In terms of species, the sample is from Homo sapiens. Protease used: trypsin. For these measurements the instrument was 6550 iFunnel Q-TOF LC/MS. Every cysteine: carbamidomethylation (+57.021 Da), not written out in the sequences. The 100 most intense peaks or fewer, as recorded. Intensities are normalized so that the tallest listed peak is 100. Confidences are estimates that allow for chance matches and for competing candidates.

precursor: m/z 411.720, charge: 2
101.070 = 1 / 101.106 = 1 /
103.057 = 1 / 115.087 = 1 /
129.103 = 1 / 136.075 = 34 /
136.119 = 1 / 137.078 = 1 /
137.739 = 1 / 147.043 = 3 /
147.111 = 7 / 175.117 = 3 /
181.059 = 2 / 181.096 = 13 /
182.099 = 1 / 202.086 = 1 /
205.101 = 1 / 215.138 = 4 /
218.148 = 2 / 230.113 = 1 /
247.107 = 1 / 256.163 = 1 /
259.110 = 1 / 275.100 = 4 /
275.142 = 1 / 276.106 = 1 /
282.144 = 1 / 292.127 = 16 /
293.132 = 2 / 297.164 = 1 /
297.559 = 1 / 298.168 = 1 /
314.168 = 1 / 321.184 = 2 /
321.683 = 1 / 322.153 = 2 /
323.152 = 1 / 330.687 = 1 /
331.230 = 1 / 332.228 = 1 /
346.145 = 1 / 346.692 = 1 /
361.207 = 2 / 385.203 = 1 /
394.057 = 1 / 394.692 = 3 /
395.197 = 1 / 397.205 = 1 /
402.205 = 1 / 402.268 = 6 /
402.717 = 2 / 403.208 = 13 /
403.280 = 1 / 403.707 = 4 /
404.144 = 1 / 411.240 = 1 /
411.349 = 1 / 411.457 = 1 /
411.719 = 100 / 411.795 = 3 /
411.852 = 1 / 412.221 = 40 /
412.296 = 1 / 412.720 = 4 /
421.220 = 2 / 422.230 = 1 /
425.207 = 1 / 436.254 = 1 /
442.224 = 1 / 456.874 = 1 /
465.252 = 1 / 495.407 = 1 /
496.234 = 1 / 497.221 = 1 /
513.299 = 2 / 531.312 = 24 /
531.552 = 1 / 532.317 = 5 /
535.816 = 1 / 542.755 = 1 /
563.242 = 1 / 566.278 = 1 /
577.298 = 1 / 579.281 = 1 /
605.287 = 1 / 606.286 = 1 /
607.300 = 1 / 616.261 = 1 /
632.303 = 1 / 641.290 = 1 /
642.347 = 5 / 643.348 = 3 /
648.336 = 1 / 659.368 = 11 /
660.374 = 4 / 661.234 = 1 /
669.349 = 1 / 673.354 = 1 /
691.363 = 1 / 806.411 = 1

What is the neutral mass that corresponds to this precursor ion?
821.425 Da = 2 × (m/z − 1.00728).

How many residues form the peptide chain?
7 residues in total.

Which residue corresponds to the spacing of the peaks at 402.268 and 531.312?
Here the gap is 129.044, a match for glutamate (E) with its residue mass of 129.043.

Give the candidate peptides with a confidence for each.
#1 YQEALAK: 99%

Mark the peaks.
147.111 y1, 218.148 y2, 331.230 y3, 402.268 y4, 531.312 y5, 659.368 y6, 292.127 b2, 605.287 b5, 129.103 y1-H2O, 513.299 y5-H2O, 642.347 y6-NH3, 321.184 y6-H2O 2+, 275.100 b2-NH3, 404.144 b3-NH3, 402.717 prec-H2O 2+, 403.208 prec-NH3 2+, 411.719 prec 2+, 256.163 int(ALA), 314.168 int(EAL), 385.203 int(EALA), 442.224 int(QEAL), 101.070 imm Q, 101.106 imm K, 136.075 imm Y, 137.078 imm Y M+1, 276.106 b2-NH3 M+1, 293.132 b2 M+1, 403.707 prec-NH3 2+ M+1, 412.221 prec 2+ M+1, 412.720 prec 2+ M+2, 532.317 y5 M+1, 606.286 b5 M+1, 643.348 y6-NH3 M+1, 660.374 y6 M+1

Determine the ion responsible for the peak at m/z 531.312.
It is y5 at m/z 531.312: the last 5 residues (EALAK), charge 1+.